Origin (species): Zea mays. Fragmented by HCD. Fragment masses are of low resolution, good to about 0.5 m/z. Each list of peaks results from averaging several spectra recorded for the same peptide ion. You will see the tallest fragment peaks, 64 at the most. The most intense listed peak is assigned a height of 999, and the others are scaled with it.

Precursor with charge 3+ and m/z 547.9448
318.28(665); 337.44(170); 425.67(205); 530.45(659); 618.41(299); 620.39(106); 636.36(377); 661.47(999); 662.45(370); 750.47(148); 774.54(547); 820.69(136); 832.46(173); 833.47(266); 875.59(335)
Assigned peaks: y(3)+ (318.28) | b(3)+ (337.44) | b(8)-H2O++ (425.67) | y(5)+ (530.45) | b(6)-H2O+ (618.41) | b(6)+ (636.36) | y(6)+ (661.47) | y(6)+ iso1 (662.45) | y(7)+ (774.54) | y(8)+ (875.59)
Match: QHANANMTIMLVGNK - 0.99
Formula: C68H116N22O21S2; Bonds covered: 7 of 14; Residues the ladder does not order: Q1-A3, N4-N6, L11-V12, G13-K15